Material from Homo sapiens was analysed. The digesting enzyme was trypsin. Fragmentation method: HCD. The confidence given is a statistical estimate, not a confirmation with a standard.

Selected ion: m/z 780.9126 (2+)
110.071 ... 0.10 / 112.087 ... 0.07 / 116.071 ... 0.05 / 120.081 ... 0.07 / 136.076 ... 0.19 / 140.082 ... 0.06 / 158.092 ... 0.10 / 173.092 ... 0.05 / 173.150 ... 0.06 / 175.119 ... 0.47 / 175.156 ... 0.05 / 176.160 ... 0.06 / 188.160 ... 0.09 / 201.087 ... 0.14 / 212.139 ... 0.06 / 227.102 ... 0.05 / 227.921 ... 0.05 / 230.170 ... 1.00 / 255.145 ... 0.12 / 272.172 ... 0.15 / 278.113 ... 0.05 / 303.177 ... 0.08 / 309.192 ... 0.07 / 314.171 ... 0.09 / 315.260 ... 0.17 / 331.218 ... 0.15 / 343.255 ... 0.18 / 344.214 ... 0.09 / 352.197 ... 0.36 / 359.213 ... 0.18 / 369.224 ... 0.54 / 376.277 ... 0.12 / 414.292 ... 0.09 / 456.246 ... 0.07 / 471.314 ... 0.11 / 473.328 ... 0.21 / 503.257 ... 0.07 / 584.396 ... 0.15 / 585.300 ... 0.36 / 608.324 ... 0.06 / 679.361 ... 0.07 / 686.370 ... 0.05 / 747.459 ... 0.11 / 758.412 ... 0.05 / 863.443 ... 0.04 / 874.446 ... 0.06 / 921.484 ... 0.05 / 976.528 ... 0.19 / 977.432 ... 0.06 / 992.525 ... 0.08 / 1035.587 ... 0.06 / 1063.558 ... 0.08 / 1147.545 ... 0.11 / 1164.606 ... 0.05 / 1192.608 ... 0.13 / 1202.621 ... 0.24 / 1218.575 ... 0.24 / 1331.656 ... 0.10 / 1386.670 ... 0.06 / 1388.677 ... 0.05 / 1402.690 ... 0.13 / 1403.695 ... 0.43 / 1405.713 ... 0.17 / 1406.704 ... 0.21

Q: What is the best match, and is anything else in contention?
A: {"[TMT6plex]-IAGLYNDSEPPR": "99%"}

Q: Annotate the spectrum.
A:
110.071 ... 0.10 [unknown] / 112.087 ... 0.07 [Imm-R-NH3] / 116.071 ... 0.05 [unknown] / 120.081 ... 0.07 [unknown] / 136.076 ... 0.19 [Imm-Y] / 140.082 ... 0.06 [unknown] / 158.092 ... 0.10 [y1-NH3] / 173.092 ... 0.05 [unknown] / 173.150 ... 0.06 [unknown] / 175.119 ... 0.47 [y1] / 175.156 ... 0.05 [unknown] / 176.160 ... 0.06 [unknown] / 188.160 ... 0.09 [unknown] / 201.087 ... 0.14 [unknown] / 212.139 ... 0.06 [unknown] / 227.102 ... 0.05 [EP internal] / 227.921 ... 0.05 [unknown] / 230.170 ... 1.00 [tag ion] / 255.145 ... 0.12 [y2-NH3] / 272.172 ... 0.15 [y2] / 278.113 ... 0.05 [YN internal] / 303.177 ... 0.08 [unknown] / 309.192 ... 0.07 [unknown] / 314.171 ... 0.09 [unknown] / 315.260 ... 0.17 [a1] / 331.218 ... 0.15 [unknown] / 343.255 ... 0.18 [b1] / 344.214 ... 0.09 [unknown] / 352.197 ... 0.36 [y3-NH3] / 359.213 ... 0.18 [unknown] / 369.224 ... 0.54 [y3] / 376.277 ... 0.12 [unknown] / 414.292 ... 0.09 [b2] / 456.246 ... 0.07 [unknown] / 471.314 ... 0.11 [b3] / 473.328 ... 0.21 [unknown] / 503.257 ... 0.07 [unknown] / 584.396 ... 0.15 [b4] / 585.300 ... 0.36 [y5] / 608.324 ... 0.06 [unknown] / 679.361 ... 0.07 [unknown] / 686.370 ... 0.05 [unknown] / 747.459 ... 0.11 [b5] / 758.412 ... 0.05 [unknown] / 863.443 ... 0.04 [unknown] / 874.446 ... 0.06 [unknown] / 921.484 ... 0.05 [unknown] / 976.528 ... 0.19 [b7] / 977.432 ... 0.06 [y8] / 992.525 ... 0.08 [unknown] / 1035.587 ... 0.06 [unknown] / 1063.558 ... 0.08 [b8] / 1147.545 ... 0.11 [y10] / 1164.606 ... 0.05 [a9] / 1192.608 ... 0.13 [b9] / 1202.621 ... 0.24 [unknown] / 1218.575 ... 0.24 [y11] / 1331.656 ... 0.10 [unknown] / 1386.670 ... 0.06 [unknown] / 1388.677 ... 0.05 [unknown] / 1402.690 ... 0.13 [unknown] / 1403.695 ... 0.43 [unknown] / 1405.713 ... 0.17 [unknown] / 1406.704 ... 0.21 [unknown]

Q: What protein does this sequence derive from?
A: SAGA-associated factor 29 (SGF29, Q96ES7), residues 100 to 111.

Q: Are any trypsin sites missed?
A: No, none.

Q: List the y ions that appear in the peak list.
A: y1, y2, y3, y5, y8, y10 and y11.